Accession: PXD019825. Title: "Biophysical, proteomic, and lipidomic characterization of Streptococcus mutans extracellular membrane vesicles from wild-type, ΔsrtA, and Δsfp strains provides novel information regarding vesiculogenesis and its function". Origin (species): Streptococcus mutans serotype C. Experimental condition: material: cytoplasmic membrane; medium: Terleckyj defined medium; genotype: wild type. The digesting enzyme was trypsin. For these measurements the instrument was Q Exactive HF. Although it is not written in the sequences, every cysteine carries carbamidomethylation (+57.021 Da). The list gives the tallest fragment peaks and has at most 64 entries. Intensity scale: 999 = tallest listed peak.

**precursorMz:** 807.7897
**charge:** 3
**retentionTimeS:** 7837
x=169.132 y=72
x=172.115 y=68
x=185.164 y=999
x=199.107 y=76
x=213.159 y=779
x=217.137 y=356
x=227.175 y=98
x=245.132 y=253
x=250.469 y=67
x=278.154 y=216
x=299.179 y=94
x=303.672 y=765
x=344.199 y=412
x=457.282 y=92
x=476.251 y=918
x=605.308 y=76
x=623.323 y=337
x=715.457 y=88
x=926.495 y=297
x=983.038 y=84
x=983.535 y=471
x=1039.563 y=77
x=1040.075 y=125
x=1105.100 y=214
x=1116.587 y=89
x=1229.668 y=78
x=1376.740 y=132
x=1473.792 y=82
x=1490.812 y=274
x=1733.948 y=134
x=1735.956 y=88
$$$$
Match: LVMLLTDTTTIRDVLLFPTMK 0.90
Modifications: none
Formula: C110H189N25O31S2
Precursor mass error: +2.1 ppm
Bonds covered: 8 of 20
Protein: Lysine--tRNA ligase (lysS, Q8DUW8)
Measured neutral mass: 2420.347 Da
Stretches of unproven order: L1-V2, T6-D13, V14-L16, P18-T19, M20-K21
Assignments: 185.164 a2; 199.107 internal PT; 213.159 b2; 217.137 internal ML-CO; 227.175 internal LL; 245.132 internal ML; 278.154 y2; 344.199 b3; 457.282 b4; 476.251 y4; 605.308 y5-H2O; 623.323 y5; 926.495 y16++; 983.038 y17++; 1105.100 y19++; 1473.792 b13